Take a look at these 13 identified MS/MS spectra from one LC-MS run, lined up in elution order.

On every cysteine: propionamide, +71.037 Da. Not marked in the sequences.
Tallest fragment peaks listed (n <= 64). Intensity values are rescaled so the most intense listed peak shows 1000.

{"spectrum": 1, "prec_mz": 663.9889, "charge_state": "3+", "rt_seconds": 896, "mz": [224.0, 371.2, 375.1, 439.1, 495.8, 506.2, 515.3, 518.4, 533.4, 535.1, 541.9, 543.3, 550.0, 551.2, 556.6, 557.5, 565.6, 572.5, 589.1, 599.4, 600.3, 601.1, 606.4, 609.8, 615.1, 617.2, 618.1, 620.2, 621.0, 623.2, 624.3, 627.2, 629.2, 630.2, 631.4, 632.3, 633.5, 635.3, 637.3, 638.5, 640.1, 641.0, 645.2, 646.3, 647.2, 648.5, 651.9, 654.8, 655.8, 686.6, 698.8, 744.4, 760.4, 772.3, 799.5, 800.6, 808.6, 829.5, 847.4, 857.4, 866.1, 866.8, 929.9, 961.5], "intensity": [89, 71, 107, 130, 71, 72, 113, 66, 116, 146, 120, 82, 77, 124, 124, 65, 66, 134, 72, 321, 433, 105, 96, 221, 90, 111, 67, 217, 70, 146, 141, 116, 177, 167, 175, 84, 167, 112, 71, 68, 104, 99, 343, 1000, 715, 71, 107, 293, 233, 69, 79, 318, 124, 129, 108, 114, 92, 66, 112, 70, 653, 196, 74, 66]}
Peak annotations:
y5: 533.4
y8 +GAV: 760.4
y9 +S: 847.4
y10 +N: 961.5
y12^2+ +KE: 609.8
y15^2+ +GPD: 744.4
y16^2+ +Q: 808.6
y17^2+ +D: 866.1
y18^2+ +K: 929.9
b3 +MKD: 375.1
b7: 772.3
b10^2+ +KEN: 572.5
b5-NH3: 543.3
b12-H2O^2+: 635.3
b9^2+ or y5-H2O: 515.3
Matches:
  MKDQGPDKENSGAVEASVK (confidence 99%)
Intensity explained: 24%
From protein: Protein virilizer homolog (Virma, A2AIV2)
Measured neutral mass: 1988.945 Da

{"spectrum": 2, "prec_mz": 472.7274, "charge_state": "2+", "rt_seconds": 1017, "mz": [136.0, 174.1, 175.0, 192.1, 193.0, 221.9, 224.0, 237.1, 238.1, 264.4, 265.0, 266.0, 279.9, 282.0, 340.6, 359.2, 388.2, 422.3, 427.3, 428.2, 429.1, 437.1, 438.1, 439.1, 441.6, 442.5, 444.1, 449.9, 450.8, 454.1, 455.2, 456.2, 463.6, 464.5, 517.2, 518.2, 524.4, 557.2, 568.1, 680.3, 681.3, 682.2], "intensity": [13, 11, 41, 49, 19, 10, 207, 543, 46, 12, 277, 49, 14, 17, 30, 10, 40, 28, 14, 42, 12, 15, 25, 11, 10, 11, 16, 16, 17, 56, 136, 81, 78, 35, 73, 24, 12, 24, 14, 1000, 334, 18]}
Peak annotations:
y1 +R: 175.0
y3 +NV: 388.2
y4 +E: 517.2
y5 +Y: 680.3
y5^2+: 340.6
y6^2+ +Y: 422.3
b2 +TY: 265.0
b3 +Y: 428.2
b4 +E: 557.2
a2: 237.1
p-H2O^2+: 463.6
b3 isotope: 429.1
y4 isotope: 518.2
y5 isotope: 681.3
Matches:
  TYYENVR (confidence 98%)
Intensity explained: 73%
From protein: Msx2-interacting protein (Spen, Q62504)
Measured neutral mass: 943.440 Da

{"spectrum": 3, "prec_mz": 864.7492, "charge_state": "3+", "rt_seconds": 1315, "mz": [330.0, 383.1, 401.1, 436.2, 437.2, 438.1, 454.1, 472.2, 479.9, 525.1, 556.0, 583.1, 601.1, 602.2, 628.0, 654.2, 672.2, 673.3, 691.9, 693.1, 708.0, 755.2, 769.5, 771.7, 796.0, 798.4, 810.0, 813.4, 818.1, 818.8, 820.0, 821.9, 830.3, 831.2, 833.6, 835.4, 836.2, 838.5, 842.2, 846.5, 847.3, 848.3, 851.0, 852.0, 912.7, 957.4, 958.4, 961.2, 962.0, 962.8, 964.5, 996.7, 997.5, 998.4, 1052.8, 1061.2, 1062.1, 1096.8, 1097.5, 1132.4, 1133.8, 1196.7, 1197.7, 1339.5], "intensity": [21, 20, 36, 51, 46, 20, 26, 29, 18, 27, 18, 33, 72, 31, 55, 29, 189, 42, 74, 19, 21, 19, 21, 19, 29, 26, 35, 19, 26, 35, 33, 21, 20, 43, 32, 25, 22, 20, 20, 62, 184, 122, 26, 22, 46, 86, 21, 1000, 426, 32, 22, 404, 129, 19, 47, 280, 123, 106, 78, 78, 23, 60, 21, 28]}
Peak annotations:
y9: 957.4
y13^2+: 691.9
y19^2+: 961.2
y20^2+ +A: 996.7
y21^2+ +E: 1061.2
y22^2+ +A: 1096.8
y24^2+ +EA: 1196.7
b3 +AEE: 330.0
b4 +A: 401.1
b5 +A: 472.2
b6 +E: 601.1
b7 +A: 672.2
b4-H2O: 383.1
b5-H2O: 454.1
b7-H2O: 654.2
b6 isotope: 602.2
b7 isotope: 673.3
y9 isotope: 958.4
Matches:
  AEEAAEAPSPAGEKPAEPAPVSEETK (confidence 90%)
Intensity explained: 53%
From protein: Msx2-interacting protein (Spen, Q62504)
Measured neutral mass: 2591.226 Da

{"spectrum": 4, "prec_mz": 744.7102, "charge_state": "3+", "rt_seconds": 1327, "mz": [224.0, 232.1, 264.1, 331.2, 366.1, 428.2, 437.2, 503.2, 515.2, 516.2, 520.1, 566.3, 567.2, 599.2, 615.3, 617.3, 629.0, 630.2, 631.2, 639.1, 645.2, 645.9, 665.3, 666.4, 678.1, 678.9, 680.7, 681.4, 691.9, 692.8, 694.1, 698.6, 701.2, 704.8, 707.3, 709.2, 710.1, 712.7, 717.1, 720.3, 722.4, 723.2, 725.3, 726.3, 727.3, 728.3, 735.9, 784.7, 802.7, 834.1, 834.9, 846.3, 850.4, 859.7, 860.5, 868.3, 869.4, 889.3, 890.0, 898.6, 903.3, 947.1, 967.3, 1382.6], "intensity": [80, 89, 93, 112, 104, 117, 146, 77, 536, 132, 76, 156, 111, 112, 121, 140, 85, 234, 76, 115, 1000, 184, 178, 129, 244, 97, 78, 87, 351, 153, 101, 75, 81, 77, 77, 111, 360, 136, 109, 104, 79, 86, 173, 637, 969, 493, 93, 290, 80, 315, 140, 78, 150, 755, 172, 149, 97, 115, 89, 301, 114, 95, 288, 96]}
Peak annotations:
y3 +PSK: 331.2
y4 +P: 428.2
y5 +S: 515.2
y6 +D: 630.2
y8 +TD: 846.3
y13: 1382.6
y13^2+: 691.9
y15^2+ +GK: 784.7
y16^2+ +V: 834.1
y17^2+ +E: 898.6
y18^2+ +H: 967.3
y18^3+: 645.2
y19^3+ +V: 678.1
b4: 437.2
b5 +E: 566.3
b6 +V: 665.3
b7 +G: 722.4
b8 +K: 850.4
b13^2+: 694.1
b16^2+ +TDD: 859.7
b17^2+ +S: 903.3
y5 isotope: 516.2
y6 isotope: 631.2
Matches:
  SLVHEVGKPPQDVTDDSPPSK (confidence 99%)
Intensity explained: 48%
From protein: Msx2-interacting protein (Spen, Q62504)
Measured neutral mass: 2231.109 Da

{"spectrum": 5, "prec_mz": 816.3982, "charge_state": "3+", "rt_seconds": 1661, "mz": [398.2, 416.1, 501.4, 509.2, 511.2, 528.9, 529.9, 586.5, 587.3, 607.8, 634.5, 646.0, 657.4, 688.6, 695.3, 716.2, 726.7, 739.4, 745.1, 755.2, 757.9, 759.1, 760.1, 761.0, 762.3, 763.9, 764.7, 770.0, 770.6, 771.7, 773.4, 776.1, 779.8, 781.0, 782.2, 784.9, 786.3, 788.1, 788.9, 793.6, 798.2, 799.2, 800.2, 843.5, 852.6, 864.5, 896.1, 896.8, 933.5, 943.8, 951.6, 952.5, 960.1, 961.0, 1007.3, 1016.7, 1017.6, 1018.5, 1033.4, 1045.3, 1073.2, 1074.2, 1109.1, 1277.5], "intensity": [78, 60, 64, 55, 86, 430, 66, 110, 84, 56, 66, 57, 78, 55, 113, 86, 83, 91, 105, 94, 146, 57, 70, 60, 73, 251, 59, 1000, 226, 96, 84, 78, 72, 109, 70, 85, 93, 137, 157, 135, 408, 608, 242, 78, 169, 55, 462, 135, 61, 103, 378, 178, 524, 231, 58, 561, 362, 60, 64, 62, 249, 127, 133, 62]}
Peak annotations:
y9^2+: 528.9
y10^2+ +D: 586.5
y15^2+: 852.6
y16^2+ +S: 896.1
y17^2+ +Q: 960.1
y18^2+ +L: 1016.7
y19^2+ +L: 1073.2
y20^3+ +A: 739.4
b7: 657.4
y15-H2O^2+: 843.5
b5-H2O: 398.2
b6-H2O: 511.2
y13^2+ or b15^2+: 745.1
Matches:
  SGSALLQSQSSTEDPKDEPTELK (confidence 90%)
Intensity explained: 29%
From protein: E3 ubiquitin-protein ligase BRE1A (Rnf20, Q5DTM8)
Measured neutral mass: 2446.173 Da

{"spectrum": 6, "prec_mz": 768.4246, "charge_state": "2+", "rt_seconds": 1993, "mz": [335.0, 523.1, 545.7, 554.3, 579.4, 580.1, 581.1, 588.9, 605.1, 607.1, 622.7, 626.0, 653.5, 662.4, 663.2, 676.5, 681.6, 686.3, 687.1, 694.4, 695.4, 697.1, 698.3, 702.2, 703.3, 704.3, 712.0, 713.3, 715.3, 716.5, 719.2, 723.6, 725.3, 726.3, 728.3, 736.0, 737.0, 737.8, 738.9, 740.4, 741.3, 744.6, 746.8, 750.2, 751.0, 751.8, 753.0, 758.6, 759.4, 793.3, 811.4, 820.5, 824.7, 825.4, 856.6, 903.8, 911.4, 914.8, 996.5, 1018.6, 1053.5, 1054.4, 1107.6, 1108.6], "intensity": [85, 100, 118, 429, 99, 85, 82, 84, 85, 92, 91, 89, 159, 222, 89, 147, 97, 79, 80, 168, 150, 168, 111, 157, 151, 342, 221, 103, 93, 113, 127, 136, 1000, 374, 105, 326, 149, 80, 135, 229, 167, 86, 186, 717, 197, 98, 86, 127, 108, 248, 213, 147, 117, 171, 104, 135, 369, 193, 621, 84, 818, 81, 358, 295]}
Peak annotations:
y6: 725.3
y8 +SV: 911.4
y10 +PV: 1107.6
y10^2+: 554.3
y12^2+ +SE: 662.4
y13^2+ +V: 712.0
b8: 811.4
b7-H2O: 694.4
y6 isotope: 726.3
y10 isotope: 1108.6
Matches:
  LVSEPVSVPVEQPR (confidence 90%)
Intensity explained: 29%
From protein: Msx2-interacting protein (Spen, Q62504)
Measured neutral mass: 1534.835 Da

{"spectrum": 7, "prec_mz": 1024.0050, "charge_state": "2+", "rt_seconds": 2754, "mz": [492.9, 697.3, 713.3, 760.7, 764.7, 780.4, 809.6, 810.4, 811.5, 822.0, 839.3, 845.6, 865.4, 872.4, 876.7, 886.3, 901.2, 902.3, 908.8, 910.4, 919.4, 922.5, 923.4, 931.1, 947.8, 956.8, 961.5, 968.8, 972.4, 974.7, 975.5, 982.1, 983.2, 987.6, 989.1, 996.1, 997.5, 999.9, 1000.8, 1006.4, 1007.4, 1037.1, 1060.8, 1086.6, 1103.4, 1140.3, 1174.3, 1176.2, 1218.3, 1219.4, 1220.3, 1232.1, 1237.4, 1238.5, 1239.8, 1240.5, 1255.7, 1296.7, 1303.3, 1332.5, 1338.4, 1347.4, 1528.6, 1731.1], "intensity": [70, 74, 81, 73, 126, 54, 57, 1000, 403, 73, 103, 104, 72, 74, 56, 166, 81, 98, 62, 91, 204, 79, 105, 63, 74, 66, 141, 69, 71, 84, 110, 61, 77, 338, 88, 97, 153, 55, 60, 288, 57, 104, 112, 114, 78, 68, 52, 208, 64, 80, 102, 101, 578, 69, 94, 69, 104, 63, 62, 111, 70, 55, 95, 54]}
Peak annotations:
y6: 713.3
y7 +P: 810.4
y8 +I: 923.4
y9 +Y: 1086.6
y11 +M[+15.9949]V: 1332.5
y13 +PV: 1528.6
y13^2+: 764.7
y15^2+ +SQ: 872.4
b8: 961.5
b10 +YI: 1237.4
b6-H2O: 697.3
b10-H2O: 1219.4
b10-NH3: 1220.3
y7 isotope: 811.5
b10 isotope: 1238.5
Matches:
  ECSQPVM[+15.9949]VYIPPQAELR (confidence 90%)
Intensity explained: 41%
From protein: Acetyl-CoA carboxylase 1 (Acaca, Q5SWU9)
Measured neutral mass: 2045.995 Da

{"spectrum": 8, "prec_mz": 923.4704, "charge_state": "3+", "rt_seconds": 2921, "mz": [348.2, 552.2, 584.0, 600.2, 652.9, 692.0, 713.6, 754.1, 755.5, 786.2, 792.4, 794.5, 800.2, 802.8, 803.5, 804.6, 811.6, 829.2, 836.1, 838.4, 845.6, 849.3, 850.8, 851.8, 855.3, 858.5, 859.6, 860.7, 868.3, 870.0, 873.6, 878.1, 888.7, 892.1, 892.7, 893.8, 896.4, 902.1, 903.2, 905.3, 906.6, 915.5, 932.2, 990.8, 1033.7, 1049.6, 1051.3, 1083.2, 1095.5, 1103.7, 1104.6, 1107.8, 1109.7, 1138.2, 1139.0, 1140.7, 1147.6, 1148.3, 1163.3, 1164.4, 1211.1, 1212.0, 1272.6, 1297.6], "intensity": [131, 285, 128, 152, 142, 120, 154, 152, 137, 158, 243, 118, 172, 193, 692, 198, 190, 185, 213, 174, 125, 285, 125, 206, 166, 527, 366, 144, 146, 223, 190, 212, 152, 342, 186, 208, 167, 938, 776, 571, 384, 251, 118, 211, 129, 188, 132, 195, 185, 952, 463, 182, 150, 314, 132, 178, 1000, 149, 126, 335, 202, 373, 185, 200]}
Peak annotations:
y4: 552.2
y7 +GND: 838.4
y17^2+: 990.8
y19^2+ +PE: 1103.7
y21^2+ +KS: 1211.1
y22^3+ +L: 845.6
b3 +M[+15.9949]SL: 348.2
b9: 1049.6
b10 +D: 1164.4
b23^2+: 1297.6
Matches:
  M[+15.9949]SLKSPEYPDGRDIIVIGNDITYR (confidence 90%)
Intensity explained: 17%
From protein: Acetyl-CoA carboxylase 1 (Acaca, Q5SWU9)
Measured neutral mass: 2767.389 Da

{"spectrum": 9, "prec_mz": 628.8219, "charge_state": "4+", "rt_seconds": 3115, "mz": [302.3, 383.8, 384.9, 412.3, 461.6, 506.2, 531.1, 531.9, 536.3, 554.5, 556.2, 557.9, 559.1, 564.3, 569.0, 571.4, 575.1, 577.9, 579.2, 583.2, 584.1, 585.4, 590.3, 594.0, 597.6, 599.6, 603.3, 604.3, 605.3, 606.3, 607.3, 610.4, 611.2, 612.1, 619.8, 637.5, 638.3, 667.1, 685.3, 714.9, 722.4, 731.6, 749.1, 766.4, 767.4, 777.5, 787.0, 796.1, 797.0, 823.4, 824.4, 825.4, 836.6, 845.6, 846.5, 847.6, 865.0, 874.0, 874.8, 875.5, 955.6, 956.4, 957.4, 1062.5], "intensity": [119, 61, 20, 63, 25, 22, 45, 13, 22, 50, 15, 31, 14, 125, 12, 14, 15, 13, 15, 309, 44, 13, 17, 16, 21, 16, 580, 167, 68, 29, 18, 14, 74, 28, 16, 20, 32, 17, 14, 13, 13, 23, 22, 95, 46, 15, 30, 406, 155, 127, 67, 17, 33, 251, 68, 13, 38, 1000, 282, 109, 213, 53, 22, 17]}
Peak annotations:
y4: 506.2
y5 +P: 603.3
y5^2+: 302.3
y6 +Y: 766.4
y6^2+: 383.8
y7 +G: 823.4
y7^2+: 412.3
b15^2+: 796.1
b16^2+ +V: 845.6
b16^3+: 564.3
b17^2+ +G: 874.0
b17^3+: 583.2
b18^2+ +Y: 955.6
b8-NH3: 875.5
b17-H2O^2+: 865.0
y5 isotope: 604.3
y6 isotope: 767.4
y7 isotope: 824.4
Matches:
  GYVKDVDDGLKAAEEVGYPVM[+15.9949]IK (confidence 90%)
Intensity explained: 71%
From protein: Acetyl-CoA carboxylase 1 (Acaca, Q5SWU9)
Measured neutral mass: 2511.258 Da

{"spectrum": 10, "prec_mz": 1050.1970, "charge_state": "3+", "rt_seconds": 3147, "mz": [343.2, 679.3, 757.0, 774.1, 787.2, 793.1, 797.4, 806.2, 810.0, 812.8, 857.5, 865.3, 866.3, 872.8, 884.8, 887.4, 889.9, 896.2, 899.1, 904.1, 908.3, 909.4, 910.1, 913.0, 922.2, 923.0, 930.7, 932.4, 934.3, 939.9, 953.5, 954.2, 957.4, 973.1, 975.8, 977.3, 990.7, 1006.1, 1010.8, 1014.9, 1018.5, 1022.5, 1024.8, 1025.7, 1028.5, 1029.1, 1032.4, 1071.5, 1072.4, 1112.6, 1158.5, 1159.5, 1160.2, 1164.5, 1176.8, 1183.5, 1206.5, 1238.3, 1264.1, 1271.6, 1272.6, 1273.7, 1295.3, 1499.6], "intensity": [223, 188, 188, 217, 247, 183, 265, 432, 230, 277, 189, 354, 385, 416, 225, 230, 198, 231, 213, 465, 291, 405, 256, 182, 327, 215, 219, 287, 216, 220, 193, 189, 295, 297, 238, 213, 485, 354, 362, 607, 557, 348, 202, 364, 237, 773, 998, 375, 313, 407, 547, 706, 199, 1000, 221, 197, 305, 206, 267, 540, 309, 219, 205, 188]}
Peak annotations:
y9: 1071.5
y10 +S: 1158.5
y11 +I: 1271.6
y16^2+: 887.4
b10: 1032.4
b18^2+: 889.9
b24^2+: 1238.3
b8-NH3: 787.2
y8-NH3 or y18-H2O^2+: 957.4
y9 isotope: 1072.4
y11 isotope: 1272.6
Matches:
  SGEGM[+15.9949]GIRLDNASAFQGAVISPHYDSLLVK (confidence 90%)
Intensity explained: 20%
Measured neutral mass: 3147.569 Da

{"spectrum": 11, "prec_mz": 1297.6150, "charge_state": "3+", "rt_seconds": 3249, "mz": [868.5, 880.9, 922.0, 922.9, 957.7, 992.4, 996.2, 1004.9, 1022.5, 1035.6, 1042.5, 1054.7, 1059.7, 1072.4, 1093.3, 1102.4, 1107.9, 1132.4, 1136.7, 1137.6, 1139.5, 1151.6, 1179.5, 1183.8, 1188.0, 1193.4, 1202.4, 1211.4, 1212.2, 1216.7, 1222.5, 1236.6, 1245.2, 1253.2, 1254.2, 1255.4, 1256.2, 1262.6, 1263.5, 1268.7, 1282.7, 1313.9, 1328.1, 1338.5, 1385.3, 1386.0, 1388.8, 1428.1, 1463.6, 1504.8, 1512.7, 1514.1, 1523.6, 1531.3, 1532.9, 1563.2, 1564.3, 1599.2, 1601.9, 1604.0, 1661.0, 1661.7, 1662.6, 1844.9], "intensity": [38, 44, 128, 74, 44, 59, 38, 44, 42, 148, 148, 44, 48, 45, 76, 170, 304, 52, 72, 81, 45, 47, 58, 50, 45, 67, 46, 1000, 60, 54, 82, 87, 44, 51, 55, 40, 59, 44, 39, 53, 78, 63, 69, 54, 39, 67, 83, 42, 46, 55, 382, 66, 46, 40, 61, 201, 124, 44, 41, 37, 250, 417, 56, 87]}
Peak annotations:
y16^2+: 922.0
y18^2+ +VQ: 1035.6
y20^2+ +SD: 1136.7
y24^2+: 1328.1
y28^2+: 1512.7
y29^2+ +T: 1563.2
y29^3+: 1042.5
y31^2+ +PV: 1661.0
y31^3+: 1107.9
y35^3+: 1222.5
b9: 868.5
b13: 1236.6
b24^2+: 1151.6
b25-H2O^2+: 1211.4
Matches:
  [-17.0265]-QDAGSEPVTPASLAALQSDVQPVGHDYVEEVRNDEGK (confidence 90%)
Intensity explained: 48%
From protein: Zinc finger RNA-binding protein (Zfr, O88532)
Measured neutral mass: 3889.823 Da

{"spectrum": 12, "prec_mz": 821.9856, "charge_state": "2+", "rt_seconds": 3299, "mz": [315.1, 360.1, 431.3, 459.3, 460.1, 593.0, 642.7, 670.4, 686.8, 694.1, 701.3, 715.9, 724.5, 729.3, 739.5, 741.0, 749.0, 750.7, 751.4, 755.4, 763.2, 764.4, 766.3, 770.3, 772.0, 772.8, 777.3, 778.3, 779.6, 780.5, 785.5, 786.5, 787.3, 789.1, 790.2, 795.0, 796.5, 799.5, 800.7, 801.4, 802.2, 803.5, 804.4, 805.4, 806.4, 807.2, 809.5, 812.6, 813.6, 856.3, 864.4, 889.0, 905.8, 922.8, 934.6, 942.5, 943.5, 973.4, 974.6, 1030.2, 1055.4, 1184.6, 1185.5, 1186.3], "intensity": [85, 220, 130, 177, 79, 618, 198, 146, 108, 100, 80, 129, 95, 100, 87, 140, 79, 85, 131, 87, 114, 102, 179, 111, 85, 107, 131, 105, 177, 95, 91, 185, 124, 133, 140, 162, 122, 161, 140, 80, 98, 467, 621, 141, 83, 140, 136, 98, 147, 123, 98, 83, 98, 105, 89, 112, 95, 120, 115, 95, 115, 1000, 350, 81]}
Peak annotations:
y6: 670.4
y11: 1184.6
y11^2+: 593.0
y13^2+ +FV: 715.9
b3 +IVF: 360.1
b4 +V: 459.3
b9: 973.4
b14^2+: 749.0
a4: 431.3
b8-H2O or y8: 856.3
y11 isotope: 1185.5
Matches:
  IVFVPGCSVPLTIVK (confidence 99%)
Intensity explained: 31%
From protein: Arginine--tRNA ligase, cytoplasmic (Rars1, Q9D0I9)
Measured neutral mass: 1641.957 Da

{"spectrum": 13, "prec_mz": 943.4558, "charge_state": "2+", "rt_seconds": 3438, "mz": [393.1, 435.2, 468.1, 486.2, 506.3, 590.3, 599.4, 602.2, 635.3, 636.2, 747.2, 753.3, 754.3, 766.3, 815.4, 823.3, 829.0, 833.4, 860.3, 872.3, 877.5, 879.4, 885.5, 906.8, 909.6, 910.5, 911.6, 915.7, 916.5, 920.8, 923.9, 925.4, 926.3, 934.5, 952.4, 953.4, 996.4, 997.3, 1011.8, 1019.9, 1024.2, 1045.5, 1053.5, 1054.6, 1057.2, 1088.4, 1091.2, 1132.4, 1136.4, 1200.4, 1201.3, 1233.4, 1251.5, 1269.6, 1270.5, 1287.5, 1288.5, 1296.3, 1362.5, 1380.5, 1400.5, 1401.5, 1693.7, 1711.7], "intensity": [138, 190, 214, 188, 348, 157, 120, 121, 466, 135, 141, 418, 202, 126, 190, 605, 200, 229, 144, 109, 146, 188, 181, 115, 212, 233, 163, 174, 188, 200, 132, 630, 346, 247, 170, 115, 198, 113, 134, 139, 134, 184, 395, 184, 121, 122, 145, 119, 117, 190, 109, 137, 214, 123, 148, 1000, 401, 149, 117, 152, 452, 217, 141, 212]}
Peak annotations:
y3 +FLR: 435.2
y4 +A: 506.3
y5 +E: 635.3
y6 +M: 766.3
y7 +G: 823.3
y8 +E: 952.4
y9 +T: 1053.5
y10 +M[+15.9949]: 1200.4
y11 +S: 1287.5
y12 +I: 1400.5
b5: 486.2
b6 +I: 599.4
b8 +SM[+15.9949]: 833.4
b12: 1251.5
b13 +E: 1380.5
b16 +AFL: 1711.7
y11-H2O: 1269.6
y11-NH3: 1270.5
b5-H2O: 468.1
b8-H2O: 815.4
b9-H2O: 916.5
b10-H2O: 1045.5
b12-H2O: 1233.4
b13-H2O: 1362.5
y5 isotope: 636.2
y8 isotope: 953.4
y9 isotope: 1054.6
y10 isotope: 1201.3
y11 isotope: 1288.5
y12 isotope: 1401.5
Matches:
  ALDSVISM[+15.9949]TEGMEAFLR (confidence 99%)
Intensity explained: 55%
From protein: Protein virilizer homolog (Virma, A2AIV2)
Measured neutral mass: 1884.897 Da

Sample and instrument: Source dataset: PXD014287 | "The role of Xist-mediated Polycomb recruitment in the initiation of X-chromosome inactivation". The material is from Mus musculus. The study asks how Xist RNA repeat regions recruit Polycomb complexes during the start of X-chromosome loss of activity, using Xist-inducible mutants in male mouse embryonic stem cells. ChIRP-MS captured the proteins bound to full-length Xist and to Xist lacking the B and C repeats after doxycycline induction at day 3 of differentiation, with uninduced full-length cells as the negative control. Only one run, the ΔB+C induced sample, is deposited here. Sample details: strain: male embryonic stem cells, Xist-TetOP; material: differentiating embryonic stem cells; treatment: doxycycline (Xist induction); dose: 1.5 µg/ml; time: day 3 of differentiation; medium: LIF withdrawal differentiation medium (DMEM, 10% FBS); extract: Xist ChIRP pull-down, SDS-PAGE separated. Digestion of the proteins employed trypsin. The mass spectrometer was LTQ Orbitrap Velos. Low-resolution MS/MS; allow 0.5 m/z on fragment masses.